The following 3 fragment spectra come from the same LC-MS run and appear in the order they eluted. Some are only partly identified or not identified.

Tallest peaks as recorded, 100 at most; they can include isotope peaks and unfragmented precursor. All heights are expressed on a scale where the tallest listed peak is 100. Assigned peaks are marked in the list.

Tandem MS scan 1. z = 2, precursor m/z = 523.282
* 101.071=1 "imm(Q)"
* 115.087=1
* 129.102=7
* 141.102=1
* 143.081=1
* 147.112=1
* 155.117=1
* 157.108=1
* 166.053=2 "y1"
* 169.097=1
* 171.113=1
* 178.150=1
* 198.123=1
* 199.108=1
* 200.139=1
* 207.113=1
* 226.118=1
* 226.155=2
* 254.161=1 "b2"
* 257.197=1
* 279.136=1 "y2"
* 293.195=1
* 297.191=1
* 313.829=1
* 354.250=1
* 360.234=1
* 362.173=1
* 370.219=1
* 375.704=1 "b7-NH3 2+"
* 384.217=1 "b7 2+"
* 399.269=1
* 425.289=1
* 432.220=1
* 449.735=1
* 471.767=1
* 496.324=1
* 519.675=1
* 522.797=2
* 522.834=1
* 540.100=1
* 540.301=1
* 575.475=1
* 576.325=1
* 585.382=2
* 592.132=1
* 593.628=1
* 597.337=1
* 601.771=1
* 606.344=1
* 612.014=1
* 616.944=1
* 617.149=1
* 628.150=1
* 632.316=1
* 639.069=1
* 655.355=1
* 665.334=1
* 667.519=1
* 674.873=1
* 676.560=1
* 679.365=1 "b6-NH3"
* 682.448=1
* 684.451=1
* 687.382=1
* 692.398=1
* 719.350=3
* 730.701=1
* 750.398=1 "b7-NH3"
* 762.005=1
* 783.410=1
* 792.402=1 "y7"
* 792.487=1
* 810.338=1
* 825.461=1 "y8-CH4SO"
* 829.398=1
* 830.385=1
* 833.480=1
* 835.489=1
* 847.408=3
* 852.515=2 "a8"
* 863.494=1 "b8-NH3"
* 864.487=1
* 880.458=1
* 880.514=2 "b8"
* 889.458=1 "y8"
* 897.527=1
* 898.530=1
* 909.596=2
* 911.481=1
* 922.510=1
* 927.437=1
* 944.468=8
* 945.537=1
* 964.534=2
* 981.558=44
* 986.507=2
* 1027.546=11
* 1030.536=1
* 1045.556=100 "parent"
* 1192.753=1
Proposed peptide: RPRQTGALM[+15.9949] - weak, 60%
Measured neutral mass: 1044.549 Da
Apparently also in the isolation window: TPQSNRPVM[+15.9949], 2+, precursor 523.26. Ions: 199.108 b2, 362.173 y3, 632.316 y5, 719.350 y6, 847.408 y7, 880.458 b8, 944.468 y8

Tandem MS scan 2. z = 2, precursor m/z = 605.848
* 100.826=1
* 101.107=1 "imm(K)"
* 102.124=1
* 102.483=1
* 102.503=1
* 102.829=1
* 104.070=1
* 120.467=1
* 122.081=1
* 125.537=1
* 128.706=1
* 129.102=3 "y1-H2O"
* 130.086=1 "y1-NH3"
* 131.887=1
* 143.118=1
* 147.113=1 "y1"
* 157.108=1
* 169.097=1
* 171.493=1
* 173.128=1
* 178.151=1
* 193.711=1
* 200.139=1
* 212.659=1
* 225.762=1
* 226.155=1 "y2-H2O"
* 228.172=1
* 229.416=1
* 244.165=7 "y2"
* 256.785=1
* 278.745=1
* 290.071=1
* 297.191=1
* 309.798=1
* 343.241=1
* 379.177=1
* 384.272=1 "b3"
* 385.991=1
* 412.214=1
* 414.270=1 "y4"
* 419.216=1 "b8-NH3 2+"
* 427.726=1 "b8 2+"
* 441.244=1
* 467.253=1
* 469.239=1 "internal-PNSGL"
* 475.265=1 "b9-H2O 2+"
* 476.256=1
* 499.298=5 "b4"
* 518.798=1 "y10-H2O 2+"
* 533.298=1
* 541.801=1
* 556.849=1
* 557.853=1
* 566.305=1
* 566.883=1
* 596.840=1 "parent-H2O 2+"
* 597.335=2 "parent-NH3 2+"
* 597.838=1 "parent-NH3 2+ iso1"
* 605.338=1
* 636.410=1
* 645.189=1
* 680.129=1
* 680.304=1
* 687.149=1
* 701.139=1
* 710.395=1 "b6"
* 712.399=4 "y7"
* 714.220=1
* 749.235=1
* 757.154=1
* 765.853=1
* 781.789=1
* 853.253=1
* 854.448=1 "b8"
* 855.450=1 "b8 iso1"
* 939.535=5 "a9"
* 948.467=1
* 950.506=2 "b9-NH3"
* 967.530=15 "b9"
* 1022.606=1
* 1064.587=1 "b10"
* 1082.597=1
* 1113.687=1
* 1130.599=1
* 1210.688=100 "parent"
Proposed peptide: RVKDPNSGLPK - weak, 60%
Measured neutral mass: 1209.681 Da

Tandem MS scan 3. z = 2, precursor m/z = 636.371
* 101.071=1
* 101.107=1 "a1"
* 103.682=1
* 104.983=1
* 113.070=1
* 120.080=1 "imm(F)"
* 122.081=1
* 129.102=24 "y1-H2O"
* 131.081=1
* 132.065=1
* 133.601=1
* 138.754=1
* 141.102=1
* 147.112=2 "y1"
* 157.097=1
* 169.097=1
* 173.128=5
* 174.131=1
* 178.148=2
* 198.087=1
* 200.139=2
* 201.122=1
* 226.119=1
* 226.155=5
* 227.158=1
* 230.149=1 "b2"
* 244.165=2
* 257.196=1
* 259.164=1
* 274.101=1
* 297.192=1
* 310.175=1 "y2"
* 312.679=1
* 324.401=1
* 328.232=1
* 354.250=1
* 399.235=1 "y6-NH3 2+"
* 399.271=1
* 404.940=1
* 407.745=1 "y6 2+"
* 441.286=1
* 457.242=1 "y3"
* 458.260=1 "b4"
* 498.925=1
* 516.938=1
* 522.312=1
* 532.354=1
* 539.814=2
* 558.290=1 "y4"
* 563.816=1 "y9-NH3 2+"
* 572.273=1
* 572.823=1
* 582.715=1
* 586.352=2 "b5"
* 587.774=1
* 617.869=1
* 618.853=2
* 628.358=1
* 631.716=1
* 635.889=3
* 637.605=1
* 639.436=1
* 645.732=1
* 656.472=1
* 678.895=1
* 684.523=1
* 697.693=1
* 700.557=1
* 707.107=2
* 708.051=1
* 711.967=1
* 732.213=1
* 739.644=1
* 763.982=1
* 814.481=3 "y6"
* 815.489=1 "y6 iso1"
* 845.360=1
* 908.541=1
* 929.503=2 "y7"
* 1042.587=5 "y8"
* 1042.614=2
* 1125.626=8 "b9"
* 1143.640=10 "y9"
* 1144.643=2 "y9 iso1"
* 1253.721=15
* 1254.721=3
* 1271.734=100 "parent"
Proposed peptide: KTIDKKTFYK - very strong, 99%
Molecular formula: C60H98N14O16; Calculated mass: 1270.7285 Da; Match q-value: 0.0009; Measured neutral mass: 1270.727 Da

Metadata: The specimen is from Homo sapiens. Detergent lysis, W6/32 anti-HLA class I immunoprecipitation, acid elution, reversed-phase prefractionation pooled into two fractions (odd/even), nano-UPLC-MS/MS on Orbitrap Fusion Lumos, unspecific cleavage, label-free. Peptides analyzed as is, no protease digest. The instrument used was Orbitrap Fusion Lumos.